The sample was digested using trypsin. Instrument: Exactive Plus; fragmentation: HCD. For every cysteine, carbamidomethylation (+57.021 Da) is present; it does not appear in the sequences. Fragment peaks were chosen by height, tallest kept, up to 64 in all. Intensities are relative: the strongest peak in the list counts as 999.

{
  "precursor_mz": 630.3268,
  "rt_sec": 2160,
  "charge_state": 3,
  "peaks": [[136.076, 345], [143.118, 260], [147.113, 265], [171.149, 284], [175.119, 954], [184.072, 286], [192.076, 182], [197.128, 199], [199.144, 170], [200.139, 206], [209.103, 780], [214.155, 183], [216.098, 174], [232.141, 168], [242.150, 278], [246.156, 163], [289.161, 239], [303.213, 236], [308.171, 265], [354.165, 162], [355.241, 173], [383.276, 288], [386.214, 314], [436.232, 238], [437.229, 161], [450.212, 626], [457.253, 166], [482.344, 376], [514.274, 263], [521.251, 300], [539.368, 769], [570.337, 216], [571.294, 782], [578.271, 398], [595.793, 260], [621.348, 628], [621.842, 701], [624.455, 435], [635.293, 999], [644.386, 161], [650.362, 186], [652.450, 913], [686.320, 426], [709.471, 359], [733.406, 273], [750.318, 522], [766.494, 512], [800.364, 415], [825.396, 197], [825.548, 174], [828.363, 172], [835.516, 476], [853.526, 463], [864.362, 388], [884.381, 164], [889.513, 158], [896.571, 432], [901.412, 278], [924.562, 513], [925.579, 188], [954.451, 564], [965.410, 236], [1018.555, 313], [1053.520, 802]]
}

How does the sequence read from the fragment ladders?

The neutral mass is 1887.959 Da for the 3+ precursor at m/z 630.3268.

y series from the C-terminal end, starting value H2O + H+ (19.018):
y1 175.119: +156.101 = R
y2 246.156: +71.037 = A
y4 450.212: +204.056 = a gap, perhaps G + M(+15.99)
y5 521.251: +71.039 = A
y6 578.271: +57.020 = G
y7 635.293: +57.022 = G
y8 750.318: +115.025 = D
y9 864.362: +114.044 = N
y10 965.410: +101.048 = T
Difference between MH+ and the last y ion: 923.56 = unidentified residues

b series, N-terminal end first, starting from the mass of a proton (1.007):
b 383.276: +382.269 = unidentified residues
b 482.344: +99.068 = V
b 539.368: +57.024 = G
b 652.450: +113.082 = L/I
b 709.471: +57.021 = G
b 766.494: +57.023 = G
b 853.526: +87.032 = S
b 924.562: +71.036 = A

Reading, N- to C-terminus: {382.269}VGLGGSATNDGGA{204.056}AR (unresolved stretches are given as masses). I and L are not distinguished.

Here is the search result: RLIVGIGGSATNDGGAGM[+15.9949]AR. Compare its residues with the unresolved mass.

RLI accounts for the 382.269 gap (calc. 382.269).
GM[+15.9949] accounts for the 204.056 gap (calc. 204.057).
Its calculated mass is 1887.958 Da, and the precursor gives 1887.959.

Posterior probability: 99%
Peak labels: 175.119 y1 | 216.098 TN internal | 246.156 y2 | 355.241 b7^2+ | 383.276 b3 | 386.214 y4-CH4SO | 450.212 y4 | 457.253 y5-CH4SO | 482.344 b4 | 514.274 y6-CH4SO | 521.251 y5 | 539.368 b5 | 571.294 y7-CH4SO | 578.271 y6 | 624.455 a6 | 635.293 y7 | 652.450 b6 | 686.320 y8-CH4SO | 709.471 b7 | 750.318 y8 | 766.494 b8 | 800.364 y9-CH4SO | 835.516 b9-H2O | 853.526 b9 | 864.362 y9 | 896.571 a10 | 901.412 y10-CH4SO | 924.562 b10 | 965.410 y10